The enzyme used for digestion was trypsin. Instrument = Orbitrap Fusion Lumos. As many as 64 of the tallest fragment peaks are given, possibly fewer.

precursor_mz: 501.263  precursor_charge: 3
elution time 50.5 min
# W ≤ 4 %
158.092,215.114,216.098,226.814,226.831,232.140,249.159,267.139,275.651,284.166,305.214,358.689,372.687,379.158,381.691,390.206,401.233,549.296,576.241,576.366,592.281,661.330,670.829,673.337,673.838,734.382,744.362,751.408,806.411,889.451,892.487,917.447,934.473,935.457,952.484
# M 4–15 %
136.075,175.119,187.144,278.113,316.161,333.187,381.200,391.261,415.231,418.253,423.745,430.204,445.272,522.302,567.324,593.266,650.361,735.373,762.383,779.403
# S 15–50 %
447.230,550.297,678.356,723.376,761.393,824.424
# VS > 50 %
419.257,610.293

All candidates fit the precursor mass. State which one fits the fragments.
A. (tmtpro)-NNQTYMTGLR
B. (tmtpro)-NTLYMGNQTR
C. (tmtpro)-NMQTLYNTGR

C - (tmtpro)-NMQTLYNTGR.

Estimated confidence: very high, 99%
Annotated peaks: 136.075 imm(Y), 158.092 y1-NH3, 175.119 y1, 215.114 y2-NH3, 216.098 internal NT, 232.140 y2, 278.113 internal YN, 305.214 whole tag, 316.161 y3-NH3, 333.187 y3, 379.158 internal YNT, 391.261 a1, 419.257 b1, 430.204 y4-NH3, 447.230 y4, 522.302 a2, 550.297 b2, 592.281 y5-H2O, 593.266 y5-NH3, 610.293 y5, 650.361 a3, 661.330 b3-NH3, 678.356 b3, 723.376 y6, 751.408 a4, 761.393 b4-H2O, 762.383 b4-NH3, 779.403 b4, 806.411 y7-H2O, 824.424 y7, 892.487 b5, 934.473 y8-H2O, 935.457 y8-NH3, 952.484 y8